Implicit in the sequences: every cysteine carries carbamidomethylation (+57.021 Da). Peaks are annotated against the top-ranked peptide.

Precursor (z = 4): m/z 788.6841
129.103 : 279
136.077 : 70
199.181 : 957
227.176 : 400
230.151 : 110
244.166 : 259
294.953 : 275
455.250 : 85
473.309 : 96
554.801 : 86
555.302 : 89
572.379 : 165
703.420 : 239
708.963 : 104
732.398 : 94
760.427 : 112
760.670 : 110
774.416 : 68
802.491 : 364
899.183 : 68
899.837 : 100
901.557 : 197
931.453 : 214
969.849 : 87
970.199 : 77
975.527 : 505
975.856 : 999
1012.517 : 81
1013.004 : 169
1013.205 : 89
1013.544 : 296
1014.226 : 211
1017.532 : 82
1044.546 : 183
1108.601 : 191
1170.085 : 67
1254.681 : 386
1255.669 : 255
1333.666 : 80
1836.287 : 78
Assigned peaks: 129.103 y_1-H2O; 136.077 Y immonium; 199.181 a_2; 227.176 b_2; 230.151 internal TK; 244.166 y_2; 473.309 y_4; 572.379 y_5; 703.420 y_6; 760.427 y_13^2; 802.491 y_7; 901.557 y_8; 975.856 y_25^3; 1013.544 y_26^3
Top hit: ILNDDTALKEYKIDEKN(deam)FVVVMVTKPK
Confidence: weak, 60%
Other contenders: ILN(deam)DDTALKEYKIDEKNFVVVMVTKPK - very weak, 20%; ILNDDTALKEYKIDEKNFVVVMVTKPK at M+1 - very weak, 10%
Protein: UV excision repair protein RAD23 homolog B (RAD23B, P54727); Protein positions: 52-78; Organism: Homo sapiens; Measured neutral mass: 3150.707 Da

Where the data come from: Sample species: Homo sapiens. Protein cleavage by trypsin. Fragmented using HCD.